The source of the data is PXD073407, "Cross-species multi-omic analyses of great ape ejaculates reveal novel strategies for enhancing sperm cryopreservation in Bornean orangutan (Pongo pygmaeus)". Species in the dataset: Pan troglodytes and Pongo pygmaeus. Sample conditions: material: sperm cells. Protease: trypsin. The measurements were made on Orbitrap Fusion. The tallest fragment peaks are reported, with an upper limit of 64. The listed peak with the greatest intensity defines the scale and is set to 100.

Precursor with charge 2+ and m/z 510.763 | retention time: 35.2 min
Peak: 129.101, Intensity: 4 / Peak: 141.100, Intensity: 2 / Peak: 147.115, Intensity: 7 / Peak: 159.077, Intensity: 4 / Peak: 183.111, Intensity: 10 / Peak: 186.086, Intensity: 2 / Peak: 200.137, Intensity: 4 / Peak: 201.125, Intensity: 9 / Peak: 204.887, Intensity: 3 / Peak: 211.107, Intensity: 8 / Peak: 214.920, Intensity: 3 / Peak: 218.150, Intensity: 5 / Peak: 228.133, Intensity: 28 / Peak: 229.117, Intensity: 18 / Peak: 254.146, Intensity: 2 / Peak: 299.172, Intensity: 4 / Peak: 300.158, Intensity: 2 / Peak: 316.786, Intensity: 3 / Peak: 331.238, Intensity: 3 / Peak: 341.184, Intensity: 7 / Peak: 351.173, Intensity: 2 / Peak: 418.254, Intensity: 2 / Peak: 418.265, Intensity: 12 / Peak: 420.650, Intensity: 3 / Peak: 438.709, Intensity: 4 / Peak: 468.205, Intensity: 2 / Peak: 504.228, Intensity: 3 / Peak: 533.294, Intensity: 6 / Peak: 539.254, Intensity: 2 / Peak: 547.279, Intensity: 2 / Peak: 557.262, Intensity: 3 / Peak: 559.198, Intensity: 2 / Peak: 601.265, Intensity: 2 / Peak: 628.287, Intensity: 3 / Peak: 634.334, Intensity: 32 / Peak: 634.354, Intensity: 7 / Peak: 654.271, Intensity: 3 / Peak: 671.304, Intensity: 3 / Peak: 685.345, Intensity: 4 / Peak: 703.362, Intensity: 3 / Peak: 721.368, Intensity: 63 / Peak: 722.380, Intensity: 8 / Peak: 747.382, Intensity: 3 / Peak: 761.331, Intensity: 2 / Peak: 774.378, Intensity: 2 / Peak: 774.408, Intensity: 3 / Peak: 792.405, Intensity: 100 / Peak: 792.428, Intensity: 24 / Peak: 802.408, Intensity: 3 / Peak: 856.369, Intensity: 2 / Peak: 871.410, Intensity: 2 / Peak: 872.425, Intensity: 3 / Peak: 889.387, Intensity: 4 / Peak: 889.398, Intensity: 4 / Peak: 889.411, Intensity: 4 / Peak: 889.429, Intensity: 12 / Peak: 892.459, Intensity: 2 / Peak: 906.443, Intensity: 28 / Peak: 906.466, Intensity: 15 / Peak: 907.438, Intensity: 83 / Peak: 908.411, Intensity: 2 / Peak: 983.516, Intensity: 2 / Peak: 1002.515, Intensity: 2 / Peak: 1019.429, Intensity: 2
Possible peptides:
- INASTDSLAK via the M+1 peak (55%)
- IN(deam)ASTDSLAK (30%)
Either deamidation, or the instrument picked a heavier isotope.
Fragment annotation (top candidate): 129.101 -> y1-H2O | 147.115 -> y1 | 159.077 -> int AS | 186.086 -> int NA | 200.137 -> a2 | 201.125 -> y2-NH3 | 211.107 -> b2-NH3 | 218.150 -> y2 | 228.133 -> b2 | 299.172 -> b3 | 331.238 -> y3 | 418.265 -> y4 | 533.294 -> y5 | 634.334 -> y6 | 671.304 -> b7-H2O | 703.362 -> y7-H2O | 721.368 -> y7 | 774.408 -> y8-H2O | 792.405 -> y8 | 802.408 -> b8 | 889.429 -> y9-NH3 | 906.443 -> y9